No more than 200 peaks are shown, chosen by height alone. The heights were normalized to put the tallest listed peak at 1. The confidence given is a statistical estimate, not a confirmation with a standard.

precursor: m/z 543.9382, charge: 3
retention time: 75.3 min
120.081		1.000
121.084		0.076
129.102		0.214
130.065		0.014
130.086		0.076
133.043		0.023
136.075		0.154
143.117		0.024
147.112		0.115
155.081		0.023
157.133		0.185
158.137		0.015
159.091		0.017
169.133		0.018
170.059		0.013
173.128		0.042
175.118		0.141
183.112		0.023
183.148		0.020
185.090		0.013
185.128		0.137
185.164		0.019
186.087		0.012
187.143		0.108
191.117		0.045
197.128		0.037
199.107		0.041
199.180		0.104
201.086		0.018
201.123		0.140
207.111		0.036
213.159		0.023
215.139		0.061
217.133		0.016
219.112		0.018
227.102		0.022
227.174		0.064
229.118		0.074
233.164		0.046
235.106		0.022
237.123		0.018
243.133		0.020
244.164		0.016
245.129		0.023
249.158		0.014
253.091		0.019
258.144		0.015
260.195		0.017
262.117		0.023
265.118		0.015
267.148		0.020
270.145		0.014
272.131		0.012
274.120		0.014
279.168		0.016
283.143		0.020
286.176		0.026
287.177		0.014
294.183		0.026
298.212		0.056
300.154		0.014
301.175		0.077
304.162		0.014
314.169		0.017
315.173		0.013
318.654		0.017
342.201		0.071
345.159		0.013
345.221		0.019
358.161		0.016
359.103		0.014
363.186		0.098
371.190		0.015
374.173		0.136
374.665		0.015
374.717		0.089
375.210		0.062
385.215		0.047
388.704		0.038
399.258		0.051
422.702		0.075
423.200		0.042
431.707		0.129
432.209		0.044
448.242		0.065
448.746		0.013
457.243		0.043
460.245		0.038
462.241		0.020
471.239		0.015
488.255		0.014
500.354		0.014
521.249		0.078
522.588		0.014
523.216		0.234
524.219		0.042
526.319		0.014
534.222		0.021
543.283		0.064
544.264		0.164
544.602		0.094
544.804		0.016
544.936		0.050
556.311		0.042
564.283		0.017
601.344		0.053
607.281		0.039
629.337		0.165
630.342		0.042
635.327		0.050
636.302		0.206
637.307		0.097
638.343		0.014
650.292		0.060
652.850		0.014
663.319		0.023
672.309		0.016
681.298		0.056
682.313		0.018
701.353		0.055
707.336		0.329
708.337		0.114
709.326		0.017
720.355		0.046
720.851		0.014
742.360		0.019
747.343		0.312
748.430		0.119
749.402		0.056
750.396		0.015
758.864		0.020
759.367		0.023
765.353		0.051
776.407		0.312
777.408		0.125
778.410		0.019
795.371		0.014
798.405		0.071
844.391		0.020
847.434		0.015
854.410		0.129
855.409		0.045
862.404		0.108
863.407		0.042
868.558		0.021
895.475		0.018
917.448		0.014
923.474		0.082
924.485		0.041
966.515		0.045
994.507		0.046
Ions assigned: y(1) (147.112), y(3) (363.186), y(4) (523.216), y(4)^2 (262.117), y(5) (636.302), y(5)^2 (318.654), y(6) (707.336), y(7) (854.410), y(11)^2 (701.353), y(12)^2 (758.864), b(2) (229.118), b(3) (385.215), b(5) (629.337), b(6) (776.407), b(6)^2 (388.704), b(7) (923.474), b(7)^2 (462.241), b(8) (994.507), b(12)^2 (742.360), y(1)-H2O (129.102), y(1)-NH3 (130.086), y(2)-H2O (258.144), y(2)-NH3^2 (130.065), b(6)-NH3 (759.367), a(2) (201.123), a(5) (601.344), a(7) (895.475), a(8) (966.515), int(AL-CO) (157.133), int(AL) (185.128), int(FA-CO) (191.117), int(PF-CO) (217.133), int(FA) (219.112), int(PF) (245.129), int(LC[+57.0215]) (274.120), int(ALC[+57.0215]) (345.159), imm(F) (120.081), imm(C(cam)) (133.043), imm(F) M+1 (121.084), int(AL-CO) M+1 (158.137), y(4) M+1 (524.219), b(5) M+1 (630.342), y(5) M+1 (637.307), y(6) M+1 (708.337), b(6) M+1 (777.408), b(6) M+2 (778.410), y(7) M+1 (855.409), b(7) M+1 (924.485)
Hits:
#1 LDRPFFFALC[+57.0215]SEK: 0.90
PTMs: carbamidomethylation on C10
Elemental formula: C76H112N18O20S
Precursor error: -5.7 ppm
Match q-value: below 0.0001
Precursor neutral mass: 1628.793 Da
Order not fixed by the main ion series: P4-F5, S11-E12

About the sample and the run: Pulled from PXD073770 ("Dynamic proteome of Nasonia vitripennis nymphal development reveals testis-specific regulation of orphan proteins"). Sample: Nasonia vitripennis. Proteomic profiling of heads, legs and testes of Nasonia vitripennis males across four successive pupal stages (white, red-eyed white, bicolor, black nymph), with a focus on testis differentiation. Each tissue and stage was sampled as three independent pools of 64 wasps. Digestion protease: trypsin. Measurements were performed with Q Exactive HF as the instrument.